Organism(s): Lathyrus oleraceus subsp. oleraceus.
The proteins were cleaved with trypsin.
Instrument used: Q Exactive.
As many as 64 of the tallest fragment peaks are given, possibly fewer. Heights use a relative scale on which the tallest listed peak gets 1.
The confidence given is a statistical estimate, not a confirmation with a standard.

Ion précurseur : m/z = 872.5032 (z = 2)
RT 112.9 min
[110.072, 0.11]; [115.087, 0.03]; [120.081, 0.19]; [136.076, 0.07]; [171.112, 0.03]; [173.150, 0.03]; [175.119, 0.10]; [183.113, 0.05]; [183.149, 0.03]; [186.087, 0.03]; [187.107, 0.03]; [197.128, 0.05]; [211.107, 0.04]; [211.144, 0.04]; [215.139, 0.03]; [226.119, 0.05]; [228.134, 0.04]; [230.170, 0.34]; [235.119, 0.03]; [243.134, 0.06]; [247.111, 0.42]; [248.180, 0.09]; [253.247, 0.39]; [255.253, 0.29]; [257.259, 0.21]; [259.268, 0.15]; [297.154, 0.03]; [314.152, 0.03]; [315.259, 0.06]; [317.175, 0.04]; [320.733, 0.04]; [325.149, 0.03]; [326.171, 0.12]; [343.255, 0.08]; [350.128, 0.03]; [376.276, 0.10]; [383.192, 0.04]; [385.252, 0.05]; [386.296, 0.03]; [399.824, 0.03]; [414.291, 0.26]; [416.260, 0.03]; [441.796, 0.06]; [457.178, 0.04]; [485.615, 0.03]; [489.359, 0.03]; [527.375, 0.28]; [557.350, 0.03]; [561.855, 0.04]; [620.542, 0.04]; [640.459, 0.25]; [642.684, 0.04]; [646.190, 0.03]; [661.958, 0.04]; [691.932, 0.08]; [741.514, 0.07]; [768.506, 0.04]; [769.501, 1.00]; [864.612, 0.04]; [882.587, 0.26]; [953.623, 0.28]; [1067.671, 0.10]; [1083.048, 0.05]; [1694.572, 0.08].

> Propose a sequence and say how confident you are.
(tmt)-LAILELANMISVPM, 0.99

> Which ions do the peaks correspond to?
y2 247.111; b1 343.255; b2 414.291; b3 527.375; b4 640.459; b5 769.501; b6 882.587; b7 953.623; b8 1067.671; a1 315.259; a2 386.296; int(AN) 186.087; int(SV) 187.107; int(VP) 197.128; int(LE-CO) 215.139; int(LE) 243.134; tag ion 230.170

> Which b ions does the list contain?
b1, b2, b3, b4, b5, b6, b7 and b8.

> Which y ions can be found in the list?
y2.

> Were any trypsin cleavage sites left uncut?
The peptide contains none.

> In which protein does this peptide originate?
Caffeic acid 3-O-methyltransferase (KIW84_010055, A0A9D4YJV1, Pisum sativum), residues 13 to 26.